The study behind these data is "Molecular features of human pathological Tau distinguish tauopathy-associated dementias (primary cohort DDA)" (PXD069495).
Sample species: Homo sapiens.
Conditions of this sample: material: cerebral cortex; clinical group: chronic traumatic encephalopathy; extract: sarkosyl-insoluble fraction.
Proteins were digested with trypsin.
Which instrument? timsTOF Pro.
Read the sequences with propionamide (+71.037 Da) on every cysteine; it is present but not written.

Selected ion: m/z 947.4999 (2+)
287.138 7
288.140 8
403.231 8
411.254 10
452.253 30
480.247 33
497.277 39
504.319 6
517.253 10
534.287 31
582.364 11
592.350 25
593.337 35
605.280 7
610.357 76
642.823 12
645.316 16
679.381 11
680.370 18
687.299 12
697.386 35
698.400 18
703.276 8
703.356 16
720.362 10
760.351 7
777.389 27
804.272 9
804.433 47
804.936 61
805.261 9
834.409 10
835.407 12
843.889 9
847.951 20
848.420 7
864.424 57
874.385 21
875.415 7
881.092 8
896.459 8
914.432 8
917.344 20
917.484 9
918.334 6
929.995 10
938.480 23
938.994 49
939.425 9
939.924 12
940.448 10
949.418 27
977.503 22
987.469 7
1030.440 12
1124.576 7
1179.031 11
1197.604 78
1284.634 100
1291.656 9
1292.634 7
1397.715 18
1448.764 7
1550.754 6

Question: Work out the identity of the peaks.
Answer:
y4: 517.253
y5 +Q: 645.316
y6 +D: 760.351
y7 +N: 874.385
y8 +L: 987.469
y10 +PL: 1197.604
y11 +S: 1284.634
y11(2+): 642.823
y12 +I: 1397.715
y14(2+) +PL: 804.433
y15(2+) +S: 847.951
b3 +QAS: 287.138
b5 +PL: 497.277
b6 +I: 610.357
b7 +S: 697.386
b14: 1448.764
b5-NH3: 480.247
b6-H2O: 592.350
b6-NH3: 593.337
b7-H2O: 679.381
b7-NH3: 680.370
a6: 582.364
prec-H2O(2+): 938.480
prec-NH3(2+): 938.994
y14(2+) 13C: 804.936

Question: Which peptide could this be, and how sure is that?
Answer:
1. QASPLISPLLNDQACPR [0.99]